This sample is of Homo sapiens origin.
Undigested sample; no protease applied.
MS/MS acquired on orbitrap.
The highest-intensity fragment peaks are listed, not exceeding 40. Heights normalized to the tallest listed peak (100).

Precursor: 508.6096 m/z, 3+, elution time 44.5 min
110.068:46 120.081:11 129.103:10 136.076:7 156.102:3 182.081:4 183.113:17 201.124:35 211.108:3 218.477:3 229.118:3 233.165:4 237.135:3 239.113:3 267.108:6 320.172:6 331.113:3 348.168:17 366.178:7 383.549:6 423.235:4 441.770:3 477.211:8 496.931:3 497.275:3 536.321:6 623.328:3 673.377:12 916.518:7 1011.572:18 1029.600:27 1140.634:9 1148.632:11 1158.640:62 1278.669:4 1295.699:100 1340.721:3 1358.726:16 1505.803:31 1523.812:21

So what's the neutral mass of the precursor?
It comes to 1522.807 Da, via (m/z − 1.00728) × 3.

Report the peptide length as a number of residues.
12 residues in total.

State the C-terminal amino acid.
Phenylalanine (F).

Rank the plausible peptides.
EVHELSRHLTRF (99%)

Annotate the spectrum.
120.081 F immonium, 201.124 a2+, 211.108 b2-H2O+, 229.118 b2+, 237.135 int. VH, 239.113 int. HE-CO, 267.108 int. HE, 348.168 b6++, 366.178 b3+, 423.235 y3+, 477.211 b4-H2O+, 536.321 y4+, 673.377 y5+, 916.518 y7+, 1029.600 y8+, 1140.634 y9-H2O+, 1158.640 y9+, 1278.669 y10-NH3+, 1295.699 y10+, 1340.721 b11-H2O+, 1358.726 b11+, 1523.812 p+